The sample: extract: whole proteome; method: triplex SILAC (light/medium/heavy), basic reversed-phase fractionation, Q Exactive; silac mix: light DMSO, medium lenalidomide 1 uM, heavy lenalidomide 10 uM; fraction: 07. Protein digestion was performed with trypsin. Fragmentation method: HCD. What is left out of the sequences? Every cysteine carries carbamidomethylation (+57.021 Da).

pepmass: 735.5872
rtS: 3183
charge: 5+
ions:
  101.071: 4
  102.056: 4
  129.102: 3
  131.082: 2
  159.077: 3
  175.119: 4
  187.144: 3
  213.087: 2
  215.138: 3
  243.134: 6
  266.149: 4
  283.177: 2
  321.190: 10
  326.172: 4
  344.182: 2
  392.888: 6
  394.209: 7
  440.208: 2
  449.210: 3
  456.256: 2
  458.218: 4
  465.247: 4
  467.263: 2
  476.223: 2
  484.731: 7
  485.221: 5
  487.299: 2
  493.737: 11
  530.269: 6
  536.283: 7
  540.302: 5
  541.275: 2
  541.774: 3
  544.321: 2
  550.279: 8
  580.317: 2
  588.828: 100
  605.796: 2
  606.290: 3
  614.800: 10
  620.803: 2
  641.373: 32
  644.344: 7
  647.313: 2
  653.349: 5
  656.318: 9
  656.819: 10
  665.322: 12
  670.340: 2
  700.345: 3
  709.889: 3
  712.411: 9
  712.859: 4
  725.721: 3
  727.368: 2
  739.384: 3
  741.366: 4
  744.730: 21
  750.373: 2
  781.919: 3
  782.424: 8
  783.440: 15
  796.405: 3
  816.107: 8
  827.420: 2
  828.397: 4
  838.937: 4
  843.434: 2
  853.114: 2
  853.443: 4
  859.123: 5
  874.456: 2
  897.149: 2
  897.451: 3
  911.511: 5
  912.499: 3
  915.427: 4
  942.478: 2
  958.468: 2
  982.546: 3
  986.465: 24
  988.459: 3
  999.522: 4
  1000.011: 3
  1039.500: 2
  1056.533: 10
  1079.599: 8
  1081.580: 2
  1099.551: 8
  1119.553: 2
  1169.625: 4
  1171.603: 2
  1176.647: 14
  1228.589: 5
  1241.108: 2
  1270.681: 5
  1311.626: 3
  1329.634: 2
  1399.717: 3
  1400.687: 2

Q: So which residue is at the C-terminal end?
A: Arginine, symbol R.

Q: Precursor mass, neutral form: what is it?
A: 3672.900 Da, where the mass equals 5 times (m/z − 1.00728).

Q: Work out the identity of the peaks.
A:
* 175.119 = y1
* 487.299 = y4
* 544.321 = y5
* 641.373 = y6
* 321.190 = y6^2
* 712.411 = y7
* 783.440 = y8
* 911.511 = y9
* 456.256 = y9^2
* 982.546 = y10
* 1079.599 = y11
* 540.302 = y11^2
* 1176.647 = y12
* 588.828 = y12^2
* 392.888 = y12^3
* 653.349 = y13^2
* 709.889 = y14^2
* 781.919 = y16^2
* 838.937 = y17^2
* 874.456 = y18^2
* 725.721 = y22^3
* 744.730 = y23^3
* 782.424 = y24^3
* 816.107 = y25^3
* 859.123 = y26^3
* 159.077 = b2
* 530.269 = b5
* 741.366 = b7
* 828.397 = b8
* 915.427 = b9
* 458.218 = b9^2
* 986.465 = b10
* 493.737 = b10^2
* 1099.551 = b11
* 550.279 = b11^2
* 1228.589 = b12
* 614.800 = b12^2
* 1329.634 = b13
* 665.322 = b13^2
* 750.373 = b15^2
* 999.522 = b20^2
* 1056.533 = b21^2
* 580.317 = y12-17^2
* 644.344 = y13-18^2
* 449.210 = b9-18^2
* 484.731 = b10-18^2
* 485.221 = b10-17^2
* 541.275 = b11-18^2
* 605.796 = b12-18^2
* 606.290 = b12-17^2
* 1311.626 = b13-18
* 656.318 = b13-18^2
* 712.859 = b14-18^2
* 1119.553 = b23-18^2
* 1241.108 = b25-17^2
* 131.082 = a2
* 958.468 = a10
* 187.144 = internal-TL-28
* 215.138 = internal-TL
* 243.134 = internal-LE
* 266.149 = internal-PPA
* 326.172 = internal-LET-18
* 344.182 = internal-LET
* 394.209 = internal-PPAQ
* 465.247 = internal-PPAQA
* 467.263 = internal-PGPSK
* 536.283 = internal-PPAQAA
* 101.071 = Imm-Q
* 102.056 = Imm-E
* 541.774 = b11-18^2 M+1
* 656.819 = b13-18^2 M+1

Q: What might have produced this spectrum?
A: ASQSRPNSSALETLGGEKLANGSLEPPAQAAPGPSKR
Confidence: confident, 99%
Next best: nothing close

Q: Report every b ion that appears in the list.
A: b2, b5, b7, b8, b9, b10, b11, b12, b13, b15, b20 and b21.

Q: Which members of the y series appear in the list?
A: y1, y4, y5, y6, y7, y8, y9, y10, y11, y12, y13, y14, y16, y17, y18, y22, y23, y24, y25 and y26.

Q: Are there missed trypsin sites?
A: The peptide has 2, after K18 and K36.